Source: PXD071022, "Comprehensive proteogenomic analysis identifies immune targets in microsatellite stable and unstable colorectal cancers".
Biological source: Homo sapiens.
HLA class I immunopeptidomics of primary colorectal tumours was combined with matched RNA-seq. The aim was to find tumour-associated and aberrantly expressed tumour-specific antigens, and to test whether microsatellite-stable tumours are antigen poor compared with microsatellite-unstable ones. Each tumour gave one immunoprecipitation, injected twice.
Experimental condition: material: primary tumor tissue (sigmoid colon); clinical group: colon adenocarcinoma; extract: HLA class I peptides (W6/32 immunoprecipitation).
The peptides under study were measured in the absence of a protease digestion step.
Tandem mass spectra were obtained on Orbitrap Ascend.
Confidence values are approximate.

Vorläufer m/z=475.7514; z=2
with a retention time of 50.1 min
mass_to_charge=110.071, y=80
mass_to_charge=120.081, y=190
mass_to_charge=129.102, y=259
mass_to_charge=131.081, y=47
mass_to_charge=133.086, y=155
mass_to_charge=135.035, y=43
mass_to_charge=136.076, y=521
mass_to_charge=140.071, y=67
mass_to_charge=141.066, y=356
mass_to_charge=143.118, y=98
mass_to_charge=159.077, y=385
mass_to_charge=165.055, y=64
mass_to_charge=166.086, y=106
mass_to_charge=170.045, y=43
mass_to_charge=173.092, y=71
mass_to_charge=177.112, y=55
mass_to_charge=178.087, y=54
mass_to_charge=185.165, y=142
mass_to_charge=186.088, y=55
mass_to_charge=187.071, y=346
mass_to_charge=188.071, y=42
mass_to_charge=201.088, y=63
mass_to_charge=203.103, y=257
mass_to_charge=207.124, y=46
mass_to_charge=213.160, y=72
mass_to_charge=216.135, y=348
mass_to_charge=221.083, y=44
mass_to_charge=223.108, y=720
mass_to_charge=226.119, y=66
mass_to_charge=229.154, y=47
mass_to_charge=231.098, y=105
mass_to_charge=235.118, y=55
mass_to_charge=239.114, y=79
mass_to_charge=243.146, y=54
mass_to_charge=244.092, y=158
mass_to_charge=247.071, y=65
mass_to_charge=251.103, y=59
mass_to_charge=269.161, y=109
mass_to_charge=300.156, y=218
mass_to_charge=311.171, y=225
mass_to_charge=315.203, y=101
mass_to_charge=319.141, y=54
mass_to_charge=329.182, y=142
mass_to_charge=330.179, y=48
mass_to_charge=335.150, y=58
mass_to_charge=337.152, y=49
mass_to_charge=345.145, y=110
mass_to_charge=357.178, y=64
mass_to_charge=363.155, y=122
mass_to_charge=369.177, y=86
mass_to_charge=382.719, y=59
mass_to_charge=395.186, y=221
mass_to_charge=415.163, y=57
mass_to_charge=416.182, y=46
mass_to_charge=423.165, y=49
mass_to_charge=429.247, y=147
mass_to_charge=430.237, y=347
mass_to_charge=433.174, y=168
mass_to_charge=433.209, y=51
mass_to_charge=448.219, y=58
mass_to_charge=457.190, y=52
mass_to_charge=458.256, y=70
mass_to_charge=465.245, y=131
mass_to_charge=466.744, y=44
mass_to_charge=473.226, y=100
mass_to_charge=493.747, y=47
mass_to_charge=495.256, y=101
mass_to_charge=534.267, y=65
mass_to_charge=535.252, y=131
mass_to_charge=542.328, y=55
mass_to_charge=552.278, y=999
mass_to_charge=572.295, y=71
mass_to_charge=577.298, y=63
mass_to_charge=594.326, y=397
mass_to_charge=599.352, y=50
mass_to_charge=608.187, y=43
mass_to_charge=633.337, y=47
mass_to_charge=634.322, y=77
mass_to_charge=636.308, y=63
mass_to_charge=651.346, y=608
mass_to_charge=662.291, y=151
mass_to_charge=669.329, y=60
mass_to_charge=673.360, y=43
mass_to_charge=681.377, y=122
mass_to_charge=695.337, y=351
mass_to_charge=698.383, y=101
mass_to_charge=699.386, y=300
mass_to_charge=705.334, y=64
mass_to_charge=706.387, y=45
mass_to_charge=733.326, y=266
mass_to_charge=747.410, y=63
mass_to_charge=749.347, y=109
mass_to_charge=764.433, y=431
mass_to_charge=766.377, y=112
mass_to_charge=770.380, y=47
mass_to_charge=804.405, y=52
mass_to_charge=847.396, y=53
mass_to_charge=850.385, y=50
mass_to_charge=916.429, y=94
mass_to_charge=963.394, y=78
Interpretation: GELVSKNGF
Match confidence: secure
Error: +1.4 ppm
Organism: Homo sapiens
Neutral mass: 949.488 Da
Ion assignments: 166.086 y1 | 223.108 y2 | 337.152 y3 | 465.245 y4 | 552.278 y5 | 651.346 y6 | 764.433 y7 | 382.719 y7²⁺ | 187.071 b2 | 300.156 b3 | 319.141 y3-H2O | 448.219 y4-NH3 | 534.267 y5-H2O | 535.252 y5-NH3 | 633.337 y6-H2O | 634.322 y6-NH3 | 747.410 y7-NH3 | 159.077 a2 | 466.744 parent-H2O²⁺ | 315.203 int. VSK | 330.179 int. SKN | 429.247 int. VSKN | 120.081 imm. F